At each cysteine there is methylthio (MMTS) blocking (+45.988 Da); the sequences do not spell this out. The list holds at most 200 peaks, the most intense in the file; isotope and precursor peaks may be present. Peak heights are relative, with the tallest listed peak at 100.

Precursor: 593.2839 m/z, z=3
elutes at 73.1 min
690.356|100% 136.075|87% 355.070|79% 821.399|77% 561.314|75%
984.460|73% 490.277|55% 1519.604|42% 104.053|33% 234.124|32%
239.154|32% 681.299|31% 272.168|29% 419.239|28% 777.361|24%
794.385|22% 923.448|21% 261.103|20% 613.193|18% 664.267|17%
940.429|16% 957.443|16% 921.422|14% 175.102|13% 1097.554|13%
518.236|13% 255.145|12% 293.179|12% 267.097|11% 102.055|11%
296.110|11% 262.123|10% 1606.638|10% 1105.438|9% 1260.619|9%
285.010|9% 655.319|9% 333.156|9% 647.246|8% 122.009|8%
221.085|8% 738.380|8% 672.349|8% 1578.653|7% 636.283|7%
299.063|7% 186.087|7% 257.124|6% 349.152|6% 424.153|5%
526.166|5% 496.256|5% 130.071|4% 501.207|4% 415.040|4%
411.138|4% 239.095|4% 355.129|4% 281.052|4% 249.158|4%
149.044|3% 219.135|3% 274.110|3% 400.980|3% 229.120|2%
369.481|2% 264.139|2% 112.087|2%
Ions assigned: [(272.168, "y2"), (419.239, "y3"), (490.277, "y4"), (561.314, "y5"), (690.356, "y6"), (821.399, "y7"), (984.460, "y8"), (1097.554, "y9"), (1260.619, "y10"), (262.123, "b2"), (333.156, "b3"), (518.236, "b5"), (681.299, "b6"), (794.385, "b7"), (957.443, "b8"), (255.145, "y2-17"), (672.349, "y6-18"), (501.207, "b5-17"), (664.267, "b6-17"), (777.361, "b7-17"), (940.429, "b8-17"), (234.124, "a2"), (186.087, "internal GQ"), (257.124, "internal AGQ"), (349.152, "internal GQY"), (424.153, "internal YME"), (102.055, "imm(E)"), (104.053, "imm(M)"), (112.087, "imm(R-17)"), (136.075, "imm(Y)")]
Interpretation: NFAGQYLYMEAAFPR - near certain
Elemental formula: C83H116N20O22S | Mass error: +0.3 ppm | Matched intensity: 66% | Bond coverage: 11 of 14 | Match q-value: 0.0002 | Observed mass: 1776.830 Da | Residues the ladder does not order: N1-F2, G4-Q5, P14-R15

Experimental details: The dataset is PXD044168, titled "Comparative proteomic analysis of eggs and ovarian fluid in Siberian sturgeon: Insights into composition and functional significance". This one is from Acipenser baerii. Protease: trypsin. Acquired on Orbitrap Exploris 480.